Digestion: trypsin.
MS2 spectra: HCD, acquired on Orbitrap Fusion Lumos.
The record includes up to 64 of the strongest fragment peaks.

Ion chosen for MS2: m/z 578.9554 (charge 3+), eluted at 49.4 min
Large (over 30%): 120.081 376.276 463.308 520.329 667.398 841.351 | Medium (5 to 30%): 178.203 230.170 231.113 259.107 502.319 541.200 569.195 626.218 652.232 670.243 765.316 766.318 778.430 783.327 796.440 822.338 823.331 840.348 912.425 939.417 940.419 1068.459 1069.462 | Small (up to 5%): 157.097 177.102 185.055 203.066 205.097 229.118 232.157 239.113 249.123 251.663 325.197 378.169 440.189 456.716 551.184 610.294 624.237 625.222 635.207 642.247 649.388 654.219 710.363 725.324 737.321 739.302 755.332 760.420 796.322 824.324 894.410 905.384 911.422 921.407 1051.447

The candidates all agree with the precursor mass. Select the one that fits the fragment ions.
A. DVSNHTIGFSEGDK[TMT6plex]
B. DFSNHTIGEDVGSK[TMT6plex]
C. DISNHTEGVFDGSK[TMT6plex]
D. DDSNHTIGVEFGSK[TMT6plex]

D
Matched ions (b and y): 1 for A, 4 for B, 6 for C and 12 for D.

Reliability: 95%
Matched peaks: y1 (376.28), y2 (463.31), y2^2 (232.16), y3 (520.33), y4 (667.40), y5 (796.44), b5 (569.20), b6 (670.24), b7 (783.33), b8 (840.35), b9 (939.42), b10 (1068.46), y3-18 (502.32), y3-18^2 (251.66), y4-18 (649.39), y4-18^2 (325.20), y5-18 (778.43), b5-18 (551.18), b6-18 (652.23), b7-18 (765.32), b8-18 (822.34), b9-18 (921.41), a2 (203.07), a5 (541.20), a6 (642.25), a7 (755.33), a9 (911.42), internal GV (157.10), internal FG-28 (177.10), internal FG (205.10), internal VE (229.12), internal HT (239.11), internal SNHT (440.19), immonium F (120.08), cleaved tag (230.17), b8+i (841.35)